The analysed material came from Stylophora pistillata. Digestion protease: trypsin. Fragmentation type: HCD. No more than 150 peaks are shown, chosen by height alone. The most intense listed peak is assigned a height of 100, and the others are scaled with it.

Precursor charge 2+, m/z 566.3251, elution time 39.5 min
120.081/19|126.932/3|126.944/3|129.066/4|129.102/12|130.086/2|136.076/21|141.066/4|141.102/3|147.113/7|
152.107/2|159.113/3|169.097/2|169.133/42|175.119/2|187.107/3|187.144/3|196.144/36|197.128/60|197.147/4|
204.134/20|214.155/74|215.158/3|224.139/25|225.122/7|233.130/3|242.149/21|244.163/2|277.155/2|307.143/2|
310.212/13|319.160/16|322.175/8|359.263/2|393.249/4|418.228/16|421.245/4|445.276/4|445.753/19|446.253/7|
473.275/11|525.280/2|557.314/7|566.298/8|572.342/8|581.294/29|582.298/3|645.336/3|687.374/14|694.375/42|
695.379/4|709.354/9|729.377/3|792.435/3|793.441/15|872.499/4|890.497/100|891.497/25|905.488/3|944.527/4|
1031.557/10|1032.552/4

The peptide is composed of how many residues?
The peptide is 10 residues long.

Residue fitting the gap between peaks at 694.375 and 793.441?
Peak-to-peak difference 99.066; matches valine (V), residue mass 99.068.

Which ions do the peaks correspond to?
147.11: y1 +K, 204.13: y2 +G, 319.16: y3 +D, 418.23: y4 +V, 581.29: y5 +Y, 694.38: y6 +L, 793.44: y7 +V, 890.50: y8 +P, 445.75: y8^2, 242.15: b2 +QL, 129.10: y1-18, 130.09: y1-17, 187.11: y2-17, 224.14: b2-18, 225.12: b2-17, 322.18: b3-17, 421.25: b4-17, 214.16: a2, 557.31: prec-18^2, 169.13: internal PV-28, 197.13: internal PV, 277.16: internal LY, 310.21: internal LPV, 473.28: internal PVLY, 572.34: internal PVLYV, 687.37: internal PVLYVD, 136.08: Y immonium, 215.16: a2 M+1, 446.25: y8^2 M+1, 582.30: y5 M+1, 695.38: y6 M+1, 891.50: y8 M+1

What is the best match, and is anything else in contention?
QLPVLYVDGK - 0.99